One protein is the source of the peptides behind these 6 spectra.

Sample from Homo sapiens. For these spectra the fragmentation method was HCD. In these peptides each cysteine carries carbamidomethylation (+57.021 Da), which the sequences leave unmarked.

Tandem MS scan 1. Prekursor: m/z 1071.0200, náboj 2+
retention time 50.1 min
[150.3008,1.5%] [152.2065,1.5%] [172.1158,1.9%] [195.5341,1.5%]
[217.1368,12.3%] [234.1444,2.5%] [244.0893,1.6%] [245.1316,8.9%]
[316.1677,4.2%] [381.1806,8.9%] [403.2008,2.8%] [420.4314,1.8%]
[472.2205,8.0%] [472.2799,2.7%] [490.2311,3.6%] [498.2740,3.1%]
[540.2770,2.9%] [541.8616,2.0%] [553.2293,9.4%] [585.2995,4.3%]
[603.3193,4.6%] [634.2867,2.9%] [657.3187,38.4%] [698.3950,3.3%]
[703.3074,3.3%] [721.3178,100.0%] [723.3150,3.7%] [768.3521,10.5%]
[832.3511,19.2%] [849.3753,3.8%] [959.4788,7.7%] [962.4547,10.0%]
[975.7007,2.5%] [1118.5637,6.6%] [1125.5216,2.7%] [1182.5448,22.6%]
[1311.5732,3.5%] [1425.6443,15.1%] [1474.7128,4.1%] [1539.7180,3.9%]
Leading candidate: MIASSLLNEGYLQPAGDM[Oxidation]SK (confidence 0.99)
Peak annotations: 217.14 = a2; 234.14 = y2; 245.13 = b2; 316.17 = b3; 381.18 = y3; 403.20 = b4; 472.22 = b5-H2O; 490.23 = b5; 553.23 = y5; 585.30 = b6-H2O; 603.32 = b6; 657.32 = y7-CH4SO; 698.40 = b7-H2O; 703.31 = y7-H2O; 721.32 = y7; 832.35 = y8-NH3; 849.38 = y8; 959.48 = b9; 962.45 = y9; 1125.52 = y10; 1182.54 = y11; 1311.57 = y12; 1425.64 = y13; 1474.71 = y14-CH4SO

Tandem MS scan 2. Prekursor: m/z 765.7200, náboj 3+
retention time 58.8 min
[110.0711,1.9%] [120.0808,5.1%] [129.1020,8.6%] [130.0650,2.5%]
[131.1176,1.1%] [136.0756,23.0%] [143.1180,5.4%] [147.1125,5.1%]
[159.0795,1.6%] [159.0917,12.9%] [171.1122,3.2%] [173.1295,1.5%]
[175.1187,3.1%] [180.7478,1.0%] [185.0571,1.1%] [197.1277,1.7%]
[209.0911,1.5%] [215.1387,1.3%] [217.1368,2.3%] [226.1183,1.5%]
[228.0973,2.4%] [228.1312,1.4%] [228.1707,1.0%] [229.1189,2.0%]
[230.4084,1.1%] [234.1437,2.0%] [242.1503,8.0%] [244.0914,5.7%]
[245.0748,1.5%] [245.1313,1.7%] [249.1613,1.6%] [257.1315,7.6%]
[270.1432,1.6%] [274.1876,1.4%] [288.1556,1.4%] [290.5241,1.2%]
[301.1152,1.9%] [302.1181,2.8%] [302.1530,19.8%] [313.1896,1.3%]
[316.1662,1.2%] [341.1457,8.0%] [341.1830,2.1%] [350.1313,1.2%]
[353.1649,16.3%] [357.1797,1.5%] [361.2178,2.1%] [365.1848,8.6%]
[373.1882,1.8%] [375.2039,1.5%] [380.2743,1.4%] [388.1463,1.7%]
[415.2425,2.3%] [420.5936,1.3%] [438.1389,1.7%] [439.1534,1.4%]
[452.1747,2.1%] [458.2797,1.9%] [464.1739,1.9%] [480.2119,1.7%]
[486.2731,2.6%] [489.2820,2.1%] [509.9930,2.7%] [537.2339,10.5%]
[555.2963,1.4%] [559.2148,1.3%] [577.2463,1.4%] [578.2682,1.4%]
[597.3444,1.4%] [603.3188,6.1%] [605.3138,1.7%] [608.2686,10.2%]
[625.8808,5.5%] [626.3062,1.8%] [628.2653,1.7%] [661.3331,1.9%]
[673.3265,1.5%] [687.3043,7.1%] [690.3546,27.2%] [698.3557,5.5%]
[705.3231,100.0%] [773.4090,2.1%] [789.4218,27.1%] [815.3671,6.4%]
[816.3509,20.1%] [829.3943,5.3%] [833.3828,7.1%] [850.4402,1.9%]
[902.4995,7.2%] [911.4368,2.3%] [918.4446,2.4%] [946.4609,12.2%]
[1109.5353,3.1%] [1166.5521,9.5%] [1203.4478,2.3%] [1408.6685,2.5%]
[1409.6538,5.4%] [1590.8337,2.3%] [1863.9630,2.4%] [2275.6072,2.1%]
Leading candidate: GLMIASSLLNEGYLQPAGDMSK (confidence 0.99)
Peak annotations: 129.10 = y1-H2O; 136.08 = Y immonium; 143.12 = a2; 147.11 = y1; 171.11 = b2; 217.14 = int LM-CO; 226.12 = int QP; 234.14 = y2; 242.15 = int LQ; 244.09 = int NE; 245.13 = int LM; 270.14 = int SSL-H2O; 288.16 = int SSL; 301.12 = int NEG; 302.15 = b3; 316.17 = int MIA; 341.15 = int PAGD; 350.13 = int EGY; 353.16 = y7^2; 365.18 = y3; 415.24 = b4; 458.28 = a5; 464.17 = int NEGY; 480.21 = y4; 486.27 = b5; 537.23 = y5; 555.30 = b6-H2O; 559.21 = int PAGDMS; 608.27 = y6; 687.30 = y7-H2O; 705.32 = y7; 815.37 = y8-H2O; 816.35 = y8-NH3; 833.38 = y8; 946.46 = y9; 1109.54 = y10; 1166.55 = y11; 1590.83 = b15
Likely interfering peptide: HCFTGNCVIDWLVSNQSVR, charge 3, m/z 764.69; its peaks: 175.12 = y1; 274.19 = y2; 361.22 = y3; 603.32 = y5; 690.35 = y6; 789.42 = y7; 902.50 = y8

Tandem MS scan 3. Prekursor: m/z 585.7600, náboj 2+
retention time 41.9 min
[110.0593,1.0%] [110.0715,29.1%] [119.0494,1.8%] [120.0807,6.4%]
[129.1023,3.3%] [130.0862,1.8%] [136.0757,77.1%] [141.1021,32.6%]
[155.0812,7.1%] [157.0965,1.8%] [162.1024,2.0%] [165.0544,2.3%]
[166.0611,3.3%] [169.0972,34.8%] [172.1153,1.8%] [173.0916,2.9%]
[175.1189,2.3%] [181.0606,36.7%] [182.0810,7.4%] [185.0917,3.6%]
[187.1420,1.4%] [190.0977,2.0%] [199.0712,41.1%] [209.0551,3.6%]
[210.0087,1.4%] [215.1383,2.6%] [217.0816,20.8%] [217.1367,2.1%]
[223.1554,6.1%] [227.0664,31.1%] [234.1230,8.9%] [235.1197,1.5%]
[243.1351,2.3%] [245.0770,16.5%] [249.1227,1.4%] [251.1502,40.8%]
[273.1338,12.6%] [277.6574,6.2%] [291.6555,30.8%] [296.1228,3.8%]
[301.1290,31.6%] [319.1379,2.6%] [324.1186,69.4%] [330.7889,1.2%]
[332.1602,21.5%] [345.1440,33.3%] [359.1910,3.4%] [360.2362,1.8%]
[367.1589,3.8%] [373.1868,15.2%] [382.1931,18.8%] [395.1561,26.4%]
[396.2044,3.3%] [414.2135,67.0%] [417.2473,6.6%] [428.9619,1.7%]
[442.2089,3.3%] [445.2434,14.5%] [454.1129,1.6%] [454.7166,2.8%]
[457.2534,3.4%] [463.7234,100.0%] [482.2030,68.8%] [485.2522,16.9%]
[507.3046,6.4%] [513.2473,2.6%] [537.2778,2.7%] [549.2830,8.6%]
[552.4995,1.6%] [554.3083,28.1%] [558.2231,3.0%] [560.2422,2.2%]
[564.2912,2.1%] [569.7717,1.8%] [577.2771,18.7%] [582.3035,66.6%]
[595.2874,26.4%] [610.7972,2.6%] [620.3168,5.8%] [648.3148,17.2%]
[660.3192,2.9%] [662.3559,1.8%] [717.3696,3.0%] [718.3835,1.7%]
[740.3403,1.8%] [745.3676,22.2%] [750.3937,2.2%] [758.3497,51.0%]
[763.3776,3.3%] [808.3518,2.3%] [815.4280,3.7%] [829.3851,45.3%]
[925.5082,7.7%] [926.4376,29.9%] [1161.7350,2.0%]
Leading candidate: EDPAYLHYY (confidence 0.99)
Peak annotations: 110.07 = H immonium; 136.08 = Y immonium; 141.10 = int PA-CO; 169.10 = int PA; 182.08 = y1; 217.08 = a2; 223.16 = int LH-CO; 227.07 = b2-H2O; 245.08 = b2; 251.15 = int LH; 273.13 = int HY-CO; 301.13 = int HY; 324.12 = b3-H2O; 332.16 = int PAY; 345.14 = y2; 395.16 = b4-H2O; 414.21 = int YLH; 445.24 = int PAYL; 463.72 = y7^2; 482.20 = y3; 485.25 = int AYLH; 558.22 = b5-H2O; 577.28 = y4-H2O; 582.30 = int PAYLH; 595.29 = y4; 745.37 = int PAYLHY; 758.35 = y5; 829.39 = y6; 926.44 = y7

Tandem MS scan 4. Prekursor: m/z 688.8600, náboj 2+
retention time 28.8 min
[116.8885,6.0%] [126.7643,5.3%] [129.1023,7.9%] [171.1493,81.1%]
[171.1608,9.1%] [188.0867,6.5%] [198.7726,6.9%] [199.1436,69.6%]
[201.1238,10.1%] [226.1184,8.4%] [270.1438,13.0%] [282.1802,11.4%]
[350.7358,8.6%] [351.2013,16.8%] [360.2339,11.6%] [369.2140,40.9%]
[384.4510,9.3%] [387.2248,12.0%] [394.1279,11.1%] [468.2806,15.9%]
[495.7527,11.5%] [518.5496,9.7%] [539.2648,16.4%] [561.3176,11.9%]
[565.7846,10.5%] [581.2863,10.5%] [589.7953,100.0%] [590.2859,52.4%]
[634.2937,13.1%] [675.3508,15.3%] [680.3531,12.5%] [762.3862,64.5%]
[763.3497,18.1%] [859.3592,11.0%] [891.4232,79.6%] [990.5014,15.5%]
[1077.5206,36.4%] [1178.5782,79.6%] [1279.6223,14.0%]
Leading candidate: VVTSVESNSNGRK (confidence 0.99)
Peak annotations: 129.10 = y1-H2O; 171.15 = a2; 199.14 = b2; 201.12 = int VT; 282.18 = b3-H2O; 360.23 = y3; 369.21 = b4-H2O; 387.22 = b4; 468.28 = b5-H2O; 495.75 = y9^2; 539.26 = y10^2; 561.32 = y5; 581.29 = y11-NH3^2; 589.80 = y11^2; 675.35 = y6; 680.35 = parent-NH3^2; 762.39 = y7; 891.42 = y8; 990.50 = y9; 1077.52 = y10; 1178.58 = y11

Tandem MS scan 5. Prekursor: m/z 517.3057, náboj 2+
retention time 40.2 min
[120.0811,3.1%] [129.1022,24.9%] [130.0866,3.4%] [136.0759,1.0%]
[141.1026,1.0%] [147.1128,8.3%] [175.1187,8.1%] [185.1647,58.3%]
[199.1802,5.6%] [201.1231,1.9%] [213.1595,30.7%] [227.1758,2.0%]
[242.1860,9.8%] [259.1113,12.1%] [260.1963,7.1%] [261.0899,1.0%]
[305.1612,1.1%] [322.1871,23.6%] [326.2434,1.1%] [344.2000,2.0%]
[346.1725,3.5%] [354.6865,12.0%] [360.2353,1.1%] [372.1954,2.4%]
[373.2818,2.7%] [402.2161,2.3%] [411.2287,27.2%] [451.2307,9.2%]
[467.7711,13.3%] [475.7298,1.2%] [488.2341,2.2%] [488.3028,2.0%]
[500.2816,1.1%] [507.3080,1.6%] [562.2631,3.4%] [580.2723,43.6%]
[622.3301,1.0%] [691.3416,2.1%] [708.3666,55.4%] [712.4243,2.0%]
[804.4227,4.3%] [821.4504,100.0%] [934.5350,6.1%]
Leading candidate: VILKEEFR (confidence 0.99)
Peak annotations: 120.08 = F immonium; 175.12 = y1; 185.16 = a2; 199.18 = int IL-CO; 213.16 = b2; 227.18 = int IL; 242.19 = int LK; 305.16 = y2-NH3; 322.19 = y2; 326.24 = b3; 346.17 = y5-NH3^2; 354.69 = y5^2; 411.23 = y6^2; 451.23 = y3; 467.77 = y7^2; 562.26 = y4-H2O; 580.27 = y4; 691.34 = y5-NH3; 708.37 = y5; 712.42 = b6; 804.42 = y6-NH3; 821.45 = y6; 934.54 = y7

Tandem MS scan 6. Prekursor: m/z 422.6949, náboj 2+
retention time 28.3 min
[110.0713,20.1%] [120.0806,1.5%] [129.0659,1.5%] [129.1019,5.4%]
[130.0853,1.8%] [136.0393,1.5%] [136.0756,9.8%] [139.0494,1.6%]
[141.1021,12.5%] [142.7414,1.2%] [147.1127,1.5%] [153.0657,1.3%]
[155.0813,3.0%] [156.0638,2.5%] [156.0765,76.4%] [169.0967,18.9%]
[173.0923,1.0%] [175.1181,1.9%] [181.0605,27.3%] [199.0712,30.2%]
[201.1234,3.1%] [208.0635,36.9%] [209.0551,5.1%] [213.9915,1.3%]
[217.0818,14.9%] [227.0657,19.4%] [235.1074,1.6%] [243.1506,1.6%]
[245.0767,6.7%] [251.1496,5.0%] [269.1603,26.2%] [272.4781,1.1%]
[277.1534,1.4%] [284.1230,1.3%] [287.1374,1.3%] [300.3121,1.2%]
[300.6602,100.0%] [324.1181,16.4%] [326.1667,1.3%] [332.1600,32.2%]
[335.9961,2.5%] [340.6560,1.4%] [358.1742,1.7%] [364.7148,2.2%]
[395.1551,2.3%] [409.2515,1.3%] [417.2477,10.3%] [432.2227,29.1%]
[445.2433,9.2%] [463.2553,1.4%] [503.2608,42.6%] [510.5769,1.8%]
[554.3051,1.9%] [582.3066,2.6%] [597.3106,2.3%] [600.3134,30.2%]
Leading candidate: EDPAYLH (confidence 0.99)
Peak annotations: 110.07 = H immonium; 136.08 = Y immonium; 141.10 = int PA-CO; 156.08 = y1; 169.10 = int PA; 217.08 = a2; 227.07 = b2-H2O; 235.11 = int AY; 245.08 = b2; 251.15 = y2-H2O; 269.16 = y2; 277.15 = int YL; 284.12 = int DPA; 300.66 = y5^2; 324.12 = b3-H2O; 332.16 = int PAY; 358.17 = y6^2; 395.16 = b4-H2O; 432.22 = y3; 445.24 = int PAYL; 503.26 = y4; 600.31 = y5

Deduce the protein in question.
Pleckstrin (PLEK, P08567).

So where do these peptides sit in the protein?
GLMIASSLLNEGYLQPAGDMSK (177-198), MIASSLLNEGYLQPAGDMSK (179-198), VILKEEFR (235-242), EDPAYLH (270-276), EDPAYLHYY (270-278), VVTSVESNSNGRK (296-308).

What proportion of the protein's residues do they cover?
Sequence coverage: 52/350 residues, 15%.